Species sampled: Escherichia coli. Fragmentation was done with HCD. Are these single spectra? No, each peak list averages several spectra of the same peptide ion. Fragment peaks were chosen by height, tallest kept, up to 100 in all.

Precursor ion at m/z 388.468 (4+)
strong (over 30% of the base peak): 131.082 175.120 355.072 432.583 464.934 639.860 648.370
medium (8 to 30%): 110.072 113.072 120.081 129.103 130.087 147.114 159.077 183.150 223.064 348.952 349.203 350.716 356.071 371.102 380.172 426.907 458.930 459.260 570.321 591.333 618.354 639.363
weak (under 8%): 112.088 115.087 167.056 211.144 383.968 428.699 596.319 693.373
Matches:
1. GTPPNLRDQLQRR (confidence 90%)
Elemental formula: C64H111N25O20 | Intensity explained: 59% | Bonds covered: 4 of 12 | Source protein: Nucleoid-associated protein YejK (yejK, P33920) | Residues: 318-330 | Protein's organism: Escherichia coli
Assignments:
112.088: immonium R-NH3
131.082: a2
159.077: b2
175.120: y1
348.952: y11++++
349.203: y11++++ 13C
350.716: y5++
383.968: parent-H2O++++
432.583: y10+++
464.934: y11+++
591.333: y9-NH3++
596.319: PNLRD internal
639.363: y10-H2O++
639.860: y10-NH3++
648.370: y10++
693.373: PPNLRD internal